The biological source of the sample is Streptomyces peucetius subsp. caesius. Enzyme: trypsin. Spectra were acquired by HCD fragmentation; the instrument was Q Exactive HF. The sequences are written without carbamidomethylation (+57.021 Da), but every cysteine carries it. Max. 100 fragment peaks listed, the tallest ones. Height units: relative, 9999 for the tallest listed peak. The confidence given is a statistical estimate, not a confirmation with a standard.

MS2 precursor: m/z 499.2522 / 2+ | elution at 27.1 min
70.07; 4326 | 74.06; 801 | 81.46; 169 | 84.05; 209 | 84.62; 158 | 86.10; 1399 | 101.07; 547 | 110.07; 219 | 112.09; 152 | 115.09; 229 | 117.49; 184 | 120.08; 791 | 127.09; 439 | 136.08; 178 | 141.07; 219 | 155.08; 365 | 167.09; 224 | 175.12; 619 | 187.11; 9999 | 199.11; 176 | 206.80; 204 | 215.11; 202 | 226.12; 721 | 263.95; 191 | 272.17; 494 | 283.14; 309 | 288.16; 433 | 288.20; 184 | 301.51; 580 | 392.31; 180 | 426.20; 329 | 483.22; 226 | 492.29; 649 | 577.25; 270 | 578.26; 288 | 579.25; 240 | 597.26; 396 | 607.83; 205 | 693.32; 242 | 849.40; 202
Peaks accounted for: 70.07 -> immonium P, 74.06 -> immonium T, 84.05 -> immonium E-H2O, 86.10 -> immonium L/I, 101.07 -> immonium Q, 127.09 -> a2, 155.08 -> b2, 187.11 -> y2, 199.11 -> internal-TP, 226.12 -> internal-PQ, 283.14 -> b3, 288.16 -> y3, 426.20 -> internal-PQAE, 483.22 -> b5, 579.25 -> b6-H2O, 597.26 -> b6, 693.32 -> b7-NH3
Interpretation: GPQAENITPA - 0.99
Mods: none; Chemical formula: C42H68N12O16; Error: +2.2 ppm; Matched intensity: 76%; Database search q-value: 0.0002; Species: Streptomyces peucetius; Order taken from the database: G1-P2, A4-E5, P9-A10